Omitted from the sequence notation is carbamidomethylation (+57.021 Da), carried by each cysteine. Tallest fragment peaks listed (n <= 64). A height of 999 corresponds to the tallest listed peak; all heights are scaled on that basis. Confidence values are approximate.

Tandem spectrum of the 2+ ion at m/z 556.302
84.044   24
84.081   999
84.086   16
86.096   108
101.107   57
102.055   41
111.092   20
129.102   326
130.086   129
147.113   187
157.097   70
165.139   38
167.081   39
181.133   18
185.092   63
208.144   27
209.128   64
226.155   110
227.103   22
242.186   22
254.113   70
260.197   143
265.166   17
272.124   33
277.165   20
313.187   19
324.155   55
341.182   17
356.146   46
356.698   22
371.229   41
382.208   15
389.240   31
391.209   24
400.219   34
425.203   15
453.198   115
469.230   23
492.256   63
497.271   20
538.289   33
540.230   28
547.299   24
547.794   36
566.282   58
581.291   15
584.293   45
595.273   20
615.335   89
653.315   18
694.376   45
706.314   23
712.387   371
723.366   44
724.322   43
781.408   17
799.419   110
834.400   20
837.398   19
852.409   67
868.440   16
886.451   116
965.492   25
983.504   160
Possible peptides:
* KPSSPPEELK: almost certain
Mods: none
Formula: C49H82N12O17
Theoretical neutral mass: 1110.5921 Da
Intensity explained: 92%
Measured neutral mass: 1110.589 Da
Order taken from the database: P6-E7
Peak identities: y1 (147.113); y2 (260.197); y3 (389.240); y5 (615.335); y6 (712.387); y6(2+) (356.698); y7 (799.419); y8 (886.451); y9 (983.504); y9(2+) (492.256); b2 (226.155); b3 (313.187); b4 (400.219); b5 (497.271); b7 (723.366); b8 (852.409); b9 (965.492); y1-H2O (129.102); y1-NH3 (130.086); y2-H2O (242.186); y3-H2O (371.229); y6-H2O (694.376); y7-H2O (781.408); y7-H2O(2+) (391.209); y8-H2O (868.440); b2-H2O (208.144); b2-NH3 (209.128); b4-H2O (382.208); b8-H2O (834.400); a1 (101.107); parent-H2O(2+) (547.299); parent-NH3(2+) (547.794); PS-CO internal (157.097); PS-H2O internal (167.081); PS internal (185.092); PE internal (227.103); PSS-H2O internal (254.113); PSS internal (272.124); PPE internal (324.155); PEE internal (356.146); PPEE internal (453.198); PEEL internal (469.230); PPEEL internal (566.282); PSSPPE internal (595.273); imm. E-H2O (84.044); imm. K-NH3 (84.081); imm. L/I (86.096); imm. E (102.055)

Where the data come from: The sample analysed here came from Homo sapiens. The sample: material: conditioned medium; strain: follower subpopulation. Protein cleavage by trypsin. Peptides were fragmented with HCD and the spectra were recorded on Thermo Orbitrap Fusion Lumos Tribrid.